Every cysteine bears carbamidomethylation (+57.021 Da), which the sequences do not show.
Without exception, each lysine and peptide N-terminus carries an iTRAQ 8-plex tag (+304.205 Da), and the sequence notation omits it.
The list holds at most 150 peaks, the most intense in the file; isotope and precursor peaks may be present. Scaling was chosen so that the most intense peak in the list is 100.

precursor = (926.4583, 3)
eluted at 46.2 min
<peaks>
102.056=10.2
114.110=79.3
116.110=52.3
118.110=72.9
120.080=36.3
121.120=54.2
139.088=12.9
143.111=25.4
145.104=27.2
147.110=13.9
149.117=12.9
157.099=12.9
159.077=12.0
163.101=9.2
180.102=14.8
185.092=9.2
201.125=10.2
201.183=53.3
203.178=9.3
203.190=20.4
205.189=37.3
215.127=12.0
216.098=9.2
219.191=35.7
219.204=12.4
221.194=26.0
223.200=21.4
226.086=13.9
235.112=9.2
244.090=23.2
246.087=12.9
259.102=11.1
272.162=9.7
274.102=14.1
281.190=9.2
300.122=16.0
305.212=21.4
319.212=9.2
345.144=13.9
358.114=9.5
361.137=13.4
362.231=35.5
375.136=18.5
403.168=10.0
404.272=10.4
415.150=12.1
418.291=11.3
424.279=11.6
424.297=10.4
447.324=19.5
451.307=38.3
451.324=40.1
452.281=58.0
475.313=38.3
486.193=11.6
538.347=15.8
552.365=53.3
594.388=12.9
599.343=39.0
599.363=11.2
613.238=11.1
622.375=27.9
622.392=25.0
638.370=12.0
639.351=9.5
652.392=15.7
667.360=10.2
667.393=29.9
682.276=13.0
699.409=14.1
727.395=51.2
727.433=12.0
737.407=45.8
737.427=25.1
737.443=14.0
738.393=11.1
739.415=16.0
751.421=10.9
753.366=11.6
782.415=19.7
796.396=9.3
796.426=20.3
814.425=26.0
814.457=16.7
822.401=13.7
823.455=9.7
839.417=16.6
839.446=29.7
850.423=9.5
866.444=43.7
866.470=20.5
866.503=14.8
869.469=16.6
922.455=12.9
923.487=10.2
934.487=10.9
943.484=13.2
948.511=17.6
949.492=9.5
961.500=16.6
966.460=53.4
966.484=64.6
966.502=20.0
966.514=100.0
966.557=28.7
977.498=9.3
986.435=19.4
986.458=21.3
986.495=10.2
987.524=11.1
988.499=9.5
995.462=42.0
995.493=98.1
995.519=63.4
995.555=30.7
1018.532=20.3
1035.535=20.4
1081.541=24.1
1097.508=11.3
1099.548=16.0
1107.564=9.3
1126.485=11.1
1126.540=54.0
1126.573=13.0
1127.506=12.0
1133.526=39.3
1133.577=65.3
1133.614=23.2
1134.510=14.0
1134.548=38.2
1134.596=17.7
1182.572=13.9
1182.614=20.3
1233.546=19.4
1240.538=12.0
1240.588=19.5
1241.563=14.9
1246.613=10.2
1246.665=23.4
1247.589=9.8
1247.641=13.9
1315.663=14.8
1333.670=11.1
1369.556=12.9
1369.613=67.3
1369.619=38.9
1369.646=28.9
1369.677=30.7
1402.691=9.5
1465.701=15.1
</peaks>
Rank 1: GLFDEEMNEILTDPSDDTK
Confidence in the match: 0.99
Modifications: only the fixed ones | Molecular formula: C105[13C]14H189N27[15N]2O44S | Theoretical neutral mass: 2776.3574 Da | Mass error: -1.6 ppm | Matched intensity: 29% | Backbone bonds with an ion: 17 of 18 | Protein: Plectin (PYGM, A0ABI7VTX6) | Position in protein: 4456-4474 | Protein's organism: Felis catus | Measured neutral mass: 2776.353 Da
Peak assignments: 102.06 [immonium E], 114.11 [tag reporter], 116.11 [tag reporter], 118.11 [tag reporter], 121.12 [tag reporter], 305.21 [tag ion], 362.23 [b1], 447.32 [a2], 451.32 [y1], 475.31 [b2], 552.37 [y2], 594.39 [a3], 622.39 [b3], 667.39 [y3], 737.41 [b4], 782.42 [y4], 866.44 [b5], 869.47 [y5], 948.51 [y6-H2O], 949.49 [y6-NH3], 966.50 [y6], 977.50 [b6-H2O], 995.49 [b6], 1081.54 [y7], 1126.54 [b7], 1182.57 [y8], 1240.59 [b8], 1369.62 [b9], 1465.70 [b10-NH3]

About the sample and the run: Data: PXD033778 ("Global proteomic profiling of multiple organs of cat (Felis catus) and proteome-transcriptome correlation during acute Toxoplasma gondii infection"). The origin of the sample is Felis catus. The sample: time: 7 days post-infection. Digested with trypsin. Data were collected on TripleTOF 5600.